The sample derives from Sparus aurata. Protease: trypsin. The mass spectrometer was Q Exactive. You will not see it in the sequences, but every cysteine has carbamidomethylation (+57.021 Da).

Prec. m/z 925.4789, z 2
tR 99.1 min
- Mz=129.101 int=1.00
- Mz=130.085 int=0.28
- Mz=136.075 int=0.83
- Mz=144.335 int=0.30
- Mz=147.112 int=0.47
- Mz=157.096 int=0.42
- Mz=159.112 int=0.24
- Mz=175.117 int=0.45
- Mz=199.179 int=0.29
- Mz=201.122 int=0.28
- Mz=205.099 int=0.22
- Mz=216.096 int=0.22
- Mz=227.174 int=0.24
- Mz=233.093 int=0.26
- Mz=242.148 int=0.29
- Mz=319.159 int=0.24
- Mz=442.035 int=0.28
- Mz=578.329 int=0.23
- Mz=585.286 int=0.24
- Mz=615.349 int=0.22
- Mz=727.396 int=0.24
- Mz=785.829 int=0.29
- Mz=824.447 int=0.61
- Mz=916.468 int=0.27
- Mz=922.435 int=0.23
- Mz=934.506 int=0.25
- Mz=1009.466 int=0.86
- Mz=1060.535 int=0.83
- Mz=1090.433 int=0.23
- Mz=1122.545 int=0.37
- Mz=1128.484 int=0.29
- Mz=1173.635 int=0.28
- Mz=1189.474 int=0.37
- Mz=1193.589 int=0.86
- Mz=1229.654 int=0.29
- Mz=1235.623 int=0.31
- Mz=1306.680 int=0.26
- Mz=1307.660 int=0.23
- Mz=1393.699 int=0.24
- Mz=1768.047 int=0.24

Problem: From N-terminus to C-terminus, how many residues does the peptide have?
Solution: The peptide is 17 residues long.

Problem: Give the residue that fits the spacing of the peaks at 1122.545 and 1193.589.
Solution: Taking the difference yields 71.044, in agreement with alanine (A), residue mass 71.037.

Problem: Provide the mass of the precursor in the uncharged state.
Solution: 1848.943 Da, from (m/z − 1.00728) × 2.

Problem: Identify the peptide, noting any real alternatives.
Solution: QLNTSIAISTLTSGQCR, 99%

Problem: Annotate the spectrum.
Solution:
- y1, 175.12
- b2, 242.15
- b8-NH3, 824.45
- prec-H2O++, 916.47
- y8, 922.44
- y9, 1009.47
- y10, 1122.55
- y11, 1193.59
- y12, 1306.68
- y13, 1393.70

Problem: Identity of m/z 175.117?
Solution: m/z 175.117: y1, the last residue (R), charge 1+.

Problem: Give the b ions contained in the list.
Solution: b2.